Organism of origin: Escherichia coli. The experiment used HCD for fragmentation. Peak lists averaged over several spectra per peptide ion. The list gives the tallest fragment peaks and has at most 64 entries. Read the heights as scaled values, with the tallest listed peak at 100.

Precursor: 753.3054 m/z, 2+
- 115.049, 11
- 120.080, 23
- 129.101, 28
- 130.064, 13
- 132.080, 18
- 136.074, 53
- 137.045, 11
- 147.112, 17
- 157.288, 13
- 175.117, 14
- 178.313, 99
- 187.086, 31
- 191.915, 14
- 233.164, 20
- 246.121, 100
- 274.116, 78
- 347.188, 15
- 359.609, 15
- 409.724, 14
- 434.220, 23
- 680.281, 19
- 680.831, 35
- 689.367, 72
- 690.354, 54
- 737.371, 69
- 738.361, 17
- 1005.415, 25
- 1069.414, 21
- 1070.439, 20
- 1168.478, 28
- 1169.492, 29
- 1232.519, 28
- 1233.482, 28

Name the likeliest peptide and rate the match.
SWYNQM(+15.99)MDSAEK
Chance of being right: 95%
Other possibilities: none found

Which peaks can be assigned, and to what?
ion	m/z
y_1-H2O	129.101
imm Y	136.074
y_1	147.112
a_2	246.121
b_2	274.116
y_3	347.188
y_4	434.220
y_6	680.281
y_9-CH4SO	1005.415
y_9	1069.414
y_10-CH4SO	1168.478
y_10-CH4SO M+1	1169.492

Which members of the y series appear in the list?
y1, y3, y4, y6 and y9.